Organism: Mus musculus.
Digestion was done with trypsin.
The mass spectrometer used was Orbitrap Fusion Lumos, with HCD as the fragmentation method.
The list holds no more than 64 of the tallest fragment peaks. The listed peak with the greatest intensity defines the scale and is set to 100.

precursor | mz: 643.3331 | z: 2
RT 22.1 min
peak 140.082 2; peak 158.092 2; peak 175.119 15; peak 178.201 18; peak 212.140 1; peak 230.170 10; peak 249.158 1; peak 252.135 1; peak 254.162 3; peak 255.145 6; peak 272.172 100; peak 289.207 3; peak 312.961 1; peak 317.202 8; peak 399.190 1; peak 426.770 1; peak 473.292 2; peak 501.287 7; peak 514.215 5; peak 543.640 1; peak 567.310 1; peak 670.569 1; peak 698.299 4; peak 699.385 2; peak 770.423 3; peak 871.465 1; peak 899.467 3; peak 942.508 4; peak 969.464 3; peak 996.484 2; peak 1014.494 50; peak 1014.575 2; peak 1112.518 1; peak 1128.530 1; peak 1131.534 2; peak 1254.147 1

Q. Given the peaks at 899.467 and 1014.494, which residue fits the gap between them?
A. For a gap of 115.027, the match is aspartate (D), with residue mass 115.027.

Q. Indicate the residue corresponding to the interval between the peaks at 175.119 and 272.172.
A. Gap: 97.053 | Match: proline (P) | Residue mass: 97.053

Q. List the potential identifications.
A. [TMT6plex]-SPSPTAEDPR (99%)

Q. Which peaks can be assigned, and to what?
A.
mz,ion
158.092,y1-NH3
175.119,y1
230.170,tag ion
254.162,y2-H2O
255.145,y2-NH3
272.172,y2
289.207,a1
317.202,b1
399.190,int PTAE
473.292,a3
501.287,b3
514.215,int PTAED
699.385,b5
770.423,b6
899.467,b7
969.464,y9
996.484,b8-H2O
1014.494,b8